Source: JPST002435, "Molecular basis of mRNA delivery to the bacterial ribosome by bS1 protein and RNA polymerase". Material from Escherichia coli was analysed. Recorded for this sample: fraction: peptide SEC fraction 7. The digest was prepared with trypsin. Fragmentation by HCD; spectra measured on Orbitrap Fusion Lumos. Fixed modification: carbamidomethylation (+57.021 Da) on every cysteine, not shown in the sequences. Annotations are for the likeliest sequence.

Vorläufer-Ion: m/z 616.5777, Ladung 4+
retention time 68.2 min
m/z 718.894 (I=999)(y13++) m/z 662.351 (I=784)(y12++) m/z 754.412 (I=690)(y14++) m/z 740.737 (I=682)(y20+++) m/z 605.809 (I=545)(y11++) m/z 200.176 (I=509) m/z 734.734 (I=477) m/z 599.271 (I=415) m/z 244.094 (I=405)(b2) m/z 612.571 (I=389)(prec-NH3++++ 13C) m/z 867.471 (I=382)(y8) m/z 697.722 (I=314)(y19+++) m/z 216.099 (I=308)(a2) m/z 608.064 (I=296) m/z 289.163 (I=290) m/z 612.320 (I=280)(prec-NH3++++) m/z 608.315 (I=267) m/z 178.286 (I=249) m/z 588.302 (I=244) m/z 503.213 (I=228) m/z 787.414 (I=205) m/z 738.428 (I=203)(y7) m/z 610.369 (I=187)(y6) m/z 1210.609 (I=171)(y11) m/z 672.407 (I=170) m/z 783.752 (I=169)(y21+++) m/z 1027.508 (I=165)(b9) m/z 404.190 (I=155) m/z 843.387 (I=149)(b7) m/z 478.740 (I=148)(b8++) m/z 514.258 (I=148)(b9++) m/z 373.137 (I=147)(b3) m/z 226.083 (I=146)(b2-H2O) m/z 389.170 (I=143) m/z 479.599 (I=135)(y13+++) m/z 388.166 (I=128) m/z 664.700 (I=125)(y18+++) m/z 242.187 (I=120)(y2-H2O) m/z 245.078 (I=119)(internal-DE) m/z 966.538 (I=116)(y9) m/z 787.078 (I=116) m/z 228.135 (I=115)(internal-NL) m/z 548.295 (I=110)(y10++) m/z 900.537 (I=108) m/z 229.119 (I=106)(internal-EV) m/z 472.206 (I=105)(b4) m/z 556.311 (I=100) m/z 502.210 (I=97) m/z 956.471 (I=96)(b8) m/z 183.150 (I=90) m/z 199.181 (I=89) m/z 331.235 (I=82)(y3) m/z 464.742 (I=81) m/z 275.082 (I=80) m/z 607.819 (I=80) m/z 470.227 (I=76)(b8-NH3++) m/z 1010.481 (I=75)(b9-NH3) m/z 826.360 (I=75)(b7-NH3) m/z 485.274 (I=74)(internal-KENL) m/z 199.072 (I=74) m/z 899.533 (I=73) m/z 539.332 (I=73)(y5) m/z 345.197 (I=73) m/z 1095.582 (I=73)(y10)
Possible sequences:
1. NEEVKENLALLDEVEQAAHALK (0.99)
PTMs: none
Calculated monoisotopic mass: 2462.2653 Da
Mass error: +6.7 ppm
Intensity explained: 65%
Bonds covered: 16 of 21
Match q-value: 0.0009
Protein match: UPF0231 protein YacL (yacL, P0A8E6)
Location: 29-50
Peptide ends: one end was not made by the enzyme